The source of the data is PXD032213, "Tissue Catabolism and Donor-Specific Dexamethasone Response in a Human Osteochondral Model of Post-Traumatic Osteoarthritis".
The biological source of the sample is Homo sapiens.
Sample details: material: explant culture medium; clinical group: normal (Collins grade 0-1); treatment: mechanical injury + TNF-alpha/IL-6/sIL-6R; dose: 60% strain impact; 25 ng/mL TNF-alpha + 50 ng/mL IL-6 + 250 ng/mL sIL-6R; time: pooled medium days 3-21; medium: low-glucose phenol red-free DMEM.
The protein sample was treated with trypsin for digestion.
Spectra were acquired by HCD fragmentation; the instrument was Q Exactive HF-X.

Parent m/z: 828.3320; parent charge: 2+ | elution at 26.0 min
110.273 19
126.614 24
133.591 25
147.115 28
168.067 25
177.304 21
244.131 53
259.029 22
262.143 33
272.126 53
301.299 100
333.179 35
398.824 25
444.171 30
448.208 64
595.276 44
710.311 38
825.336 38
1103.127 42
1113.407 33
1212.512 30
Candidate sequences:
#1 DGVGDVC(cam)QDDFDADK	99%
Elemental formula: C66H98N18O30S
Error: +4.7 ppm
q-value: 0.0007
From protein: Cartilage oligomeric matrix protein (COMP, P49747)
Taxon: Homo sapiens
Neutral mass: 1654.649 Da
Residues whose order the peaks leave open: D1-V3, G4-D5, C7-Q8
Marked peaks: y4 at 448.208, a3 at 244.131, b3 at 272.126, y5 at 595.276, y7 at 825.336, y6 at 710.311, y3 at 333.179, y2 at 262.143, y9 at 1113.407, b5 at 444.171, y10 at 1212.512, y1 at 147.115